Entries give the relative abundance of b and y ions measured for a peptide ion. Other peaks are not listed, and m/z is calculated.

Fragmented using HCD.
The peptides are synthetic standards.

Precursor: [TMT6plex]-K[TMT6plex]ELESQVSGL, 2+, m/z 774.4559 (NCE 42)
> <mz>587.348</mz><i>100</i> b(6)²⁺
> <mz>523.318</mz><i>75</i> b(5)²⁺
> <mz>189.123</mz><i>21</i> y(2)
> <mz>716.471</mz><i>18</i> b(2)
> <mz>132.102</mz><i>17</i> y(1)
> <mz>958.597</mz><i>17</i> b(4)
> <mz>1045.629</mz><i>13</i> b(5)
> <mz>636.882</mz><i>12</i> b(7)²⁺
> <mz>587.428</mz><i>10</i> b(1)
> <mz>1173.688</mz><i>10</i> b(6)
> <mz>276.155</mz><i>9</i> y(3)
> <mz>829.555</mz><i>8</i> b(3)
> <mz>680.398</mz><i>4</i> b(8)²⁺
> <mz>708.909</mz><i>2</i> b(9)²⁺
> <mz>1272.756</mz><i>1</i> b(7)

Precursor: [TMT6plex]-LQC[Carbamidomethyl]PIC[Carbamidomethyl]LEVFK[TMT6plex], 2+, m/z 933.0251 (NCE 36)
> <mz>471.313</mz><i>100</i> b(2)
> <mz>343.254</mz><i>89</i> b(1)
> <mz>631.344</mz><i>87</i> b(3)
> <mz>523.344</mz><i>85</i> y(2)
> <mz>376.276</mz><i>77</i> y(1)
> <mz>1234.707</mz><i>53</i> y(8)
> <mz>622.413</mz><i>51</i> y(3)
> <mz>1243.638</mz><i>35</i> b(8)
> <mz>751.455</mz><i>32</i> y(4)
> <mz>1024.570</mz><i>32</i> y(6)
> <mz>841.480</mz><i>28</i> b(5)
> <mz>1001.511</mz><i>22</i> b(6)
> <mz>864.539</mz><i>21</i> y(5)
> <mz>1342.706</mz><i>20</i> b(9)
> <mz>1394.737</mz><i>17</i> y(9)
> <mz>1114.595</mz><i>14</i> b(7)
> <mz>728.396</mz><i>7</i> b(4)
> <mz>1522.796</mz><i>7</i> y(10)
> <mz>1137.654</mz><i>6</i> y(7)
> <mz>1489.774</mz><i>6</i> b(10)
> <mz>617.857</mz><i>2</i> y(8)²⁺
> <mz>697.872</mz><i>2</i> y(9)²⁺

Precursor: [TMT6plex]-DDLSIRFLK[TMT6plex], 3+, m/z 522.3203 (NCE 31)
> <mz>553.368</mz><i>100</i> y(7)²⁺
> <mz>460.224</mz><i>65</i> b(2)
> <mz>376.276</mz><i>25</i> y(1)
> <mz>636.428</mz><i>23</i> y(3)
> <mz>465.266</mz><i>22</i> b(6)²⁺
> <mz>660.340</mz><i>20</i> b(4)
> <mz>489.360</mz><i>18</i> y(2)
> <mz>610.882</mz><i>13</i> y(8)²⁺
> <mz>345.197</mz><i>9</i> b(1)
> <mz>573.308</mz><i>8</i> b(3)
> <mz>453.310</mz><i>4</i> y(5)²⁺
> <mz>595.343</mz><i>4</i> b(8)²⁺
> <mz>773.424</mz><i>4</i> b(5)
> <mz>396.768</mz><i>3</i> y(4)²⁺
> <mz>496.826</mz><i>3</i> y(6)²⁺
> <mz>538.801</mz><i>3</i> b(7)²⁺
> <mz>318.718</mz><i>2</i> y(3)²⁺
> <mz>245.184</mz><i>1</i> y(2)²⁺

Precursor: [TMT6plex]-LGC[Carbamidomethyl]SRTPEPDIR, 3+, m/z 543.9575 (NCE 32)
> <mz>671.835</mz><i>100</i> b(10)²⁺
> <mz>288.203</mz><i>74</i> y(2)
> <mz>565.795</mz><i>10</i> b(8)²⁺
> <mz>175.119</mz><i>6</i> y(1)
> <mz>500.283</mz><i>4</i> y(4)
> <mz>402.223</mz><i>3</i> b(5)²⁺
> <mz>726.378</mz><i>3</i> y(6)
> <mz>452.747</mz><i>2</i> b(6)²⁺
> <mz>728.377</mz><i>2</i> b(11)²⁺
> <mz>343.254</mz><i>1</i> b(1)
> <mz>560.306</mz><i>1</i> b(3)
> <mz>827.426</mz><i>1</i> y(7)